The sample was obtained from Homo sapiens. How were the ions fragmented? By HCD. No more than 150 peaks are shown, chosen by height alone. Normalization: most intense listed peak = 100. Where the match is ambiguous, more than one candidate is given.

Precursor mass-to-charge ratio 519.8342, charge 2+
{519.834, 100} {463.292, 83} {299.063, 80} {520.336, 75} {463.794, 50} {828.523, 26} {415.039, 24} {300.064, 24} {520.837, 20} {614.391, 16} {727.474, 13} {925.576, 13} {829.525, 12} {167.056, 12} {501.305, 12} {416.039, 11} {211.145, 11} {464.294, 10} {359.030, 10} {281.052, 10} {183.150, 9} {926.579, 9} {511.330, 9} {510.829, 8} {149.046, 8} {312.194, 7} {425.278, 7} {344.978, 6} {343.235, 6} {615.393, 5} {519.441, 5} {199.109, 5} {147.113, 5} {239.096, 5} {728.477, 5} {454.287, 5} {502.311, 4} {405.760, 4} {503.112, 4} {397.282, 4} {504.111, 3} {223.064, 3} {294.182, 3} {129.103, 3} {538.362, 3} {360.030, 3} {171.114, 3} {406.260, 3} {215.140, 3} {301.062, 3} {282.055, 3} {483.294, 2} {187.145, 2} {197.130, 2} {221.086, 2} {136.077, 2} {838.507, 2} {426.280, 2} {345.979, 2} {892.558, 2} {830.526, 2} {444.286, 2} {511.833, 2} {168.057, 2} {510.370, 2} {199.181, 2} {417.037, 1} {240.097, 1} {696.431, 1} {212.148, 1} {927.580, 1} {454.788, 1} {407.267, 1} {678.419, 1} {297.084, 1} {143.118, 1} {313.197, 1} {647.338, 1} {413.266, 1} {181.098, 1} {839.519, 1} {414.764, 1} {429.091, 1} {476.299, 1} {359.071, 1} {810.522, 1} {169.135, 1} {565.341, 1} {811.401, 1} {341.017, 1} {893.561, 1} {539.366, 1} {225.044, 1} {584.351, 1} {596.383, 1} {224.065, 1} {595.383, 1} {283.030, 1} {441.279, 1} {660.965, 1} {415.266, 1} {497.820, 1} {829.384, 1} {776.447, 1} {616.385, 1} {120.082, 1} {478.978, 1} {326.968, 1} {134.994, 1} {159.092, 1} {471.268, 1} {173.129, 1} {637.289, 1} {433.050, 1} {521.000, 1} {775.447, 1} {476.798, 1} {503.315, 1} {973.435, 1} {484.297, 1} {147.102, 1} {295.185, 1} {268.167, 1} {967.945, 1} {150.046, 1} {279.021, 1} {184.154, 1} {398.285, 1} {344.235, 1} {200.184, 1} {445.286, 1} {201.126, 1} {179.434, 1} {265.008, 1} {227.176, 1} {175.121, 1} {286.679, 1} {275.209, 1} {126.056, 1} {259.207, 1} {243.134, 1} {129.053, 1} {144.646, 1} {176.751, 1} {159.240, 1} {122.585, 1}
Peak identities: y1 +K at 147.113; y3 +PV at 343.235; y4 +T at 444.286; y5 +G at 501.305; y6 +I at 614.391; y7 +L at 727.474; y8 +T at 828.523; y8++ at 414.764; y9 +P at 925.576; y9++ at 463.292; b2 +IP at 211.145; b3 +T at 312.194; b4 +L at 425.278; b5 +I at 538.362; b6 +G at 595.383; b7 +T at 696.431; b9 +PV at 892.558; y1-H2O at 129.103; y5-H2O at 483.294; y6-H2O at 596.383; y8-H2O++ at 405.760; y9-H2O++ at 454.287; b3-H2O at 294.182; b7-H2O at 678.419; a2 at 183.150; a4 at 397.282; a5 at 510.370; parent-H2O++ at 510.829; parent++ at 519.834; int. IG-CO at 143.118; int. PV-CO at 169.135; int. IG at 171.114; int. PT-H2O at 181.098; int. TL-CO at 187.145; int. PV at 197.130; int. PT at 199.109; int. LI-CO at 199.181; int. TL at 215.140; int. LI at 227.176; a2 iso1 at 184.154; int. LI-CO iso1 at 200.184; b2 iso1 at 212.148; b3-H2O iso1 at 295.185; b3 iso1 at 313.197; y3 iso1 at 344.235; a4 iso1 at 398.285; y8-H2O++ iso1 at 406.260; y8++ iso1 at 415.266; b4 iso1 at 426.280; y4 iso1 at 445.286; y9-H2O++ iso1 at 454.788; y9++ iso1 at 463.794; y9++ iso2 at 464.294; y5-H2O iso1 at 484.297; y5 iso1 at 502.311; y5 iso2 at 503.315; parent-H2O++ iso1 at 511.330; parent-H2O++ iso2 at 511.833; parent++ iso1 at 520.336; parent++ iso2 at 520.837; b5 iso1 at 539.366; y6 iso1 at 615.393; y7 iso1 at 728.477; y8 iso1 at 829.525; y8 iso2 at 830.526; b9 iso1 at 893.561; y9 iso1 at 926.579; y9 iso2 at 927.580
Putative IDs: {"IPTLIGTPVK": 0.99}
Calculated mass: 1037.6485 Da | Species: Homo sapiens | Observed mass: 1037.654 Da